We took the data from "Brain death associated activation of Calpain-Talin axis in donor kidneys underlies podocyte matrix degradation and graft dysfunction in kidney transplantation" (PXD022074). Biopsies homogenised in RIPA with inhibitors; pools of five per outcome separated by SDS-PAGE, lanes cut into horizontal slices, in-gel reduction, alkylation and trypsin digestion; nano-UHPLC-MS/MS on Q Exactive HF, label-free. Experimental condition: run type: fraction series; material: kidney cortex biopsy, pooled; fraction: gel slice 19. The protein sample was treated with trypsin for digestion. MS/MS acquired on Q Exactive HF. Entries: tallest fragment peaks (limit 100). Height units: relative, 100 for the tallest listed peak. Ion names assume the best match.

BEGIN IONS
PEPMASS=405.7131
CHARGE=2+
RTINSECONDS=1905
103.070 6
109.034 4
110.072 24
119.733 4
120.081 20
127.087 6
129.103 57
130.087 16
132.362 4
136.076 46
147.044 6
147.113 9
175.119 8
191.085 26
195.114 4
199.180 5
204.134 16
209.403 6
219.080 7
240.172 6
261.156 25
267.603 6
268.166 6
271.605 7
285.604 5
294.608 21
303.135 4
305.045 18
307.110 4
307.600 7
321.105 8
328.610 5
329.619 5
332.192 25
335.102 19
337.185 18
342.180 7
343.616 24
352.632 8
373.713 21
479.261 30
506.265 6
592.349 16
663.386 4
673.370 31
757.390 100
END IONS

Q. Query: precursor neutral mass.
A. The value is 809.412 Da, the product of (m/z − 1.00728) and 2.

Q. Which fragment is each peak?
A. [(147.113, "y1"), (204.134, "y2"), (261.156, "y3"), (332.192, "y4"), (479.261, "y5"), (592.349, "y6"), (663.386, "y7"), (219.080, "b2"), (129.103, "y1-H2O"), (130.087, "y1-NH3"), (268.166, "b3-CH4SO"), (191.085, "a2"), (373.713, "precursor-CH4SO(2+)"), (120.081, "imm. F")]

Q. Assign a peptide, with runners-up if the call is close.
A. M(+15.99)ALFAGGK (0.99)

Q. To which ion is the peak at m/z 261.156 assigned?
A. The identity of the m/z 261.156 peak is y3: the last 3 residues (GGK), charge 1+.

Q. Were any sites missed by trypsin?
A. Missed sites: 0.

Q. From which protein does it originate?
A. Transmembrane emp24 domain-containing protein 4 (TMED4, Q7Z7H5), residues 121 to 128.

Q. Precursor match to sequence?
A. From the calculated m/z, 405.7126, an error of +1.3 ppm follows.